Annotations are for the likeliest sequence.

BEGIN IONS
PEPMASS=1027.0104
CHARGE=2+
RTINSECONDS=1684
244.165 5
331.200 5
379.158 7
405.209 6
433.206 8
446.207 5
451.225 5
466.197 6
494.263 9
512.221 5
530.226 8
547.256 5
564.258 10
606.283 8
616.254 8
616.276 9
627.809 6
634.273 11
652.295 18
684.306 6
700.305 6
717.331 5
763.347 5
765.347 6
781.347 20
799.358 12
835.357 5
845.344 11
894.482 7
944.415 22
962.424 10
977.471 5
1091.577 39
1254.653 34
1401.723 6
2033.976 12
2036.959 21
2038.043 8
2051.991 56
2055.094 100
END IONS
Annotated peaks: 1091.577 [y10] | 1254.653 [y11] | 944.415 [b8-H2O] | 781.347 [b7-H2O] | 652.295 [b6] | 799.358 [b7] | 634.273 [b6-H2O] | 962.424 [b8] | 494.263 [y4] | 433.206 [b4-H2O] | 466.197 [int STYN] | 1401.723 [y12] | 547.256 [b5-H2O] | 244.165 [y2] | 451.225 [b4] | 977.471 [y17 2+] | 331.200 [y3]
Peptide: VSTYNSFYPTSNVVYSPK (90%)
Chemical formula: C95H137N21O30
Calculated mass: 2051.9840 Da
Precursor error: +10.8 ppm
Explained intensity: 41%
Bond coverage: 8 of 17
Protein: Keratin-associated protein 15-1 (Krtap15-1, Q9QZU5)
Cleavage: one end was not made by the enzyme
Order taken from the database: S2-Y4, N5-S6, P9-V14, P17-K18

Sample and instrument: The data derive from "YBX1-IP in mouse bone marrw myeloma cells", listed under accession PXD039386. Species of origin: Mus musculus. The sample: material: bone marrow myeloma cells; treatment: immunoprecipitation with anti-YBX1 antibody; extract: YBX1 immunoprecipitate, in-gel trypsin digest. Enzymatic digestion was performed using trypsin. Spectra were recorded on Q Exactive HF using CID fragmentation.